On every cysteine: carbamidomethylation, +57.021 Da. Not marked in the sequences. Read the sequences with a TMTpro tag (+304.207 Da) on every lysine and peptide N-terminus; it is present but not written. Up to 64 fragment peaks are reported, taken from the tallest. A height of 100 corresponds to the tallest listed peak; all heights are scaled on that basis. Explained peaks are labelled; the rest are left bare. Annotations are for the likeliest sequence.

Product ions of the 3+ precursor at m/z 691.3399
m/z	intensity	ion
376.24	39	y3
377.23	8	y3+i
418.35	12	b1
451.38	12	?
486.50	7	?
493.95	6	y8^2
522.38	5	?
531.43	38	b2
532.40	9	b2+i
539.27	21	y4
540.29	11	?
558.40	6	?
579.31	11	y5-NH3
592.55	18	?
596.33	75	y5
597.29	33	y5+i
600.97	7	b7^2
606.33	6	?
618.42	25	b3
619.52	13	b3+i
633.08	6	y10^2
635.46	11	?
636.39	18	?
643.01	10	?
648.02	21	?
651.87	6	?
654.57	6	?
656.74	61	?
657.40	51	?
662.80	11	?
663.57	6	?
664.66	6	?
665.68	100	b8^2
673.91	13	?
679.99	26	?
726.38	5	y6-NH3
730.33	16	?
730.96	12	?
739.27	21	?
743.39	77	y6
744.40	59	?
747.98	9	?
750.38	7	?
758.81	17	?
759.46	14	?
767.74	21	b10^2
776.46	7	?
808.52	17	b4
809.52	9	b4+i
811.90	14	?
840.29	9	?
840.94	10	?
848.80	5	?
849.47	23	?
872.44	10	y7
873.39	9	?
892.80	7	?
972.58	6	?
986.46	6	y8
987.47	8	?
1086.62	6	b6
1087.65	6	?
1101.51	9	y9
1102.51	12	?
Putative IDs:
* LISW(kyn)YDNEFGYSNR (confidence 90%)
PTMs: oxidation to kynurenine on W4
Chemical formula: C88[13C]7H135N21[15N]2O29
Explained intensity: 49%
Bonds covered: 11 of 13
Source protein: Glyceraldehyde-3-phosphate dehydrogenase (GAPDH, P04406)
Protein positions: 310-323

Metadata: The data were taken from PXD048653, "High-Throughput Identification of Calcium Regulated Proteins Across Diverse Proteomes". Origin (species): Homo sapiens. Proteins were subjected to digestion with trypsin. The peptide ions were fragmented by CID; the mass spectrometer was Orbitrap Eclipse. The fragment scans are low resolution (about ±0.5 m/z).